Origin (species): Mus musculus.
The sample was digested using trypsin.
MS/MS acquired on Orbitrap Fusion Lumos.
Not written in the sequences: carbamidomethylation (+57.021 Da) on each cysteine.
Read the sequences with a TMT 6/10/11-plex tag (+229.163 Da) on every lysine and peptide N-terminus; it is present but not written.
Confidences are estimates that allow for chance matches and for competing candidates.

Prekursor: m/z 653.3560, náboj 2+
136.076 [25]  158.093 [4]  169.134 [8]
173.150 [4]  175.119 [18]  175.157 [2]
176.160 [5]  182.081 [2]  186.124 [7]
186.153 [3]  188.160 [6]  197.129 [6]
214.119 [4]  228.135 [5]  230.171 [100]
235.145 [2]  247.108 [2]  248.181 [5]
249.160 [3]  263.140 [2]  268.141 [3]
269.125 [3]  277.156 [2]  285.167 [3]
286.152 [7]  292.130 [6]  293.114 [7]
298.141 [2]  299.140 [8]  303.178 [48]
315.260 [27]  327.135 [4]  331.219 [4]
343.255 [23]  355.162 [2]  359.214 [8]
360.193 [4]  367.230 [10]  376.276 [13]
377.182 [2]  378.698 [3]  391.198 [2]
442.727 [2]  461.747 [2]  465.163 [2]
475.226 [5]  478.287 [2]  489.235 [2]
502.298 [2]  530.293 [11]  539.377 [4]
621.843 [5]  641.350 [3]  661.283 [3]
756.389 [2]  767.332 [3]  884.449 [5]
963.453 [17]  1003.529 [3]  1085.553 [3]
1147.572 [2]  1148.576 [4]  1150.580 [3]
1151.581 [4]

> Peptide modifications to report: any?
No modification to report.

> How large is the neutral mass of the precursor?
It is 1304.697 Da, since (m/z − 1.00728) × 2 gives that value.

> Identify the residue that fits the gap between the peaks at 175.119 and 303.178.
A difference of 128.059 is observed; it matches glutamine (Q), residue mass 128.059.

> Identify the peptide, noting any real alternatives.
IPVYEGDQR
Reliability: 99%
Other contenders: nothing close

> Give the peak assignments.
imm Y at 136.076 | y1-NH3 at 158.093 | y1 at 175.119 | intact tag at 230.171 | y2-H2O at 285.167 | y2-NH3 at 286.152 | y2 at 303.178 | a1 at 315.260 | b1 at 343.255 | internal PVY at 360.193 | internal YEGD at 465.163 | y4 at 475.226 | internal PVYE at 489.235 | b3 at 539.377 | internal PVYEGD at 661.283 | y6 at 767.332 | y8 at 963.453 | b7 at 1003.529

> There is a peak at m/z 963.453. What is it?
For m/z 963.453, the assignment is y8: the last 8 residues (PVYEGDQR), charge 1+.